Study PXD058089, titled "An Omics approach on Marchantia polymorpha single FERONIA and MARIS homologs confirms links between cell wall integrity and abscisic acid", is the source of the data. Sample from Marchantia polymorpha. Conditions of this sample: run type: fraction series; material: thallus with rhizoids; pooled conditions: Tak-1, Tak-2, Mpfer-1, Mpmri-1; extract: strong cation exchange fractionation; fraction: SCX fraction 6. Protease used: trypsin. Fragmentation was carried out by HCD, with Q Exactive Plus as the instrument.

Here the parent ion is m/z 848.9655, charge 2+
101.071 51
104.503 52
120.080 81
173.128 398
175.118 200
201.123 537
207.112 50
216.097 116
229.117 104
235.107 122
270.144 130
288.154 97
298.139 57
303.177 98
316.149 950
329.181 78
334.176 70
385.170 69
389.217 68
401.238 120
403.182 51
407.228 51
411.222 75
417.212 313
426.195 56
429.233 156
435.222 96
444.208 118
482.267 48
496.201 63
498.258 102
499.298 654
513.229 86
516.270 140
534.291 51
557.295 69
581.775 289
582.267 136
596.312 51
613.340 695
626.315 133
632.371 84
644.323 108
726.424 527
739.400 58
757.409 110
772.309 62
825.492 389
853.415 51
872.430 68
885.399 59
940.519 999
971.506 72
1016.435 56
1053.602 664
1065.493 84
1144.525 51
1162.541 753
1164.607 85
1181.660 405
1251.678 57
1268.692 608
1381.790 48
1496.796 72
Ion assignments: 101.071 = imm. Q, 173.128 = a2, 175.118 = y1, 201.123 = b2, 216.097 = internal SQ, 229.117 = internal LD, 288.154 = a3, 298.139 = b3-18, 303.177 = y2, 316.149 = b3, 329.181 = internal LSQ, 401.238 = a4, 411.222 = b4-18, 429.233 = b4, 444.208 = internal DLSQ, 482.267 = y4-17, 498.258 = b5-18, 499.298 = y4, 516.270 = b5, 596.312 = y5-17, 613.340 = y5, 626.315 = b6-18, 644.323 = b6, 726.424 = y6, 739.400 = b7-18, 757.409 = b7, 825.492 = y7, 872.430 = b8, 940.519 = y8, 971.506 = b9, 1053.602 = y9, 1181.660 = y10, 1268.692 = y11, 1496.796 = y13
Plausible peptides:
1) SLDLSQLDVINPVQR	99%
PTMs: none
Elemental formula: C73H125N21O25
Calculated monoisotopic mass: 1695.9155 Da
Precursor mass error: +0.5 ppm
Intensity explained: 73%
Bond coverage: 12 of 14
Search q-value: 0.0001
Measured neutral mass: 1695.916 Da
Order not shown by the fragments: S1-L2, P12-V13